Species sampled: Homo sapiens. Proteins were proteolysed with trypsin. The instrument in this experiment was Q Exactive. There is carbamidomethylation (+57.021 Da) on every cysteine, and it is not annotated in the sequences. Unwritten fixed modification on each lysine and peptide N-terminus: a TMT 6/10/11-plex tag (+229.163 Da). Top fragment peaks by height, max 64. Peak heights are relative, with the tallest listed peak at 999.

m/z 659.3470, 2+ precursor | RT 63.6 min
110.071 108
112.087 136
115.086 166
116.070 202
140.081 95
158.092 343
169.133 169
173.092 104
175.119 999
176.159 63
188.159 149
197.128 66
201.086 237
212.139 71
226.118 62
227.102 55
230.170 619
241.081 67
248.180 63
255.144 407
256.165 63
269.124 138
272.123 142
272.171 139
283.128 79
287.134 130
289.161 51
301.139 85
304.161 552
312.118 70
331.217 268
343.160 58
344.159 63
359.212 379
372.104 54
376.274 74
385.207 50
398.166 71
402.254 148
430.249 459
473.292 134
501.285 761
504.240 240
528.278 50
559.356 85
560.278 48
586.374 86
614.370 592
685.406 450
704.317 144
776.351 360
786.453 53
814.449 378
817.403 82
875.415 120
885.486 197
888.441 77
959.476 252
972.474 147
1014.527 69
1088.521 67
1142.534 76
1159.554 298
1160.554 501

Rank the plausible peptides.
EAAIAEAEER
Conf.: secure

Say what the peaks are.
175.119 = y1; 501.285 = b3; 230.170 = cleaved tag; 614.370 = b4; 304.161 = y2; 430.249 = b2; 685.406 = b5; 359.212 = b1; 814.449 = b6; 158.092 = y1-NH3; 331.217 = a1; 959.476 = y9; 504.240 = y4; 201.086 = int(AE); 885.486 = b7; 402.254 = a2; 704.317 = y6; 272.123 = int(AEA); 112.087 = imm. R-NH3; 473.292 = a3; 287.134 = y2-NH3; 173.092 = int(AE-CO); 586.374 = a4; 817.403 = y7; 888.441 = y8; 1014.527 = b8; 256.165 = int(AAI); 786.453 = a6; 385.207 = int(AIAE)

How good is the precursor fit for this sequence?
Calculation gives m/z 659.3460, hence an error of +1.5 ppm.

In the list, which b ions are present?
b1, b2, b3, b4, b5, b6, b7 and b8.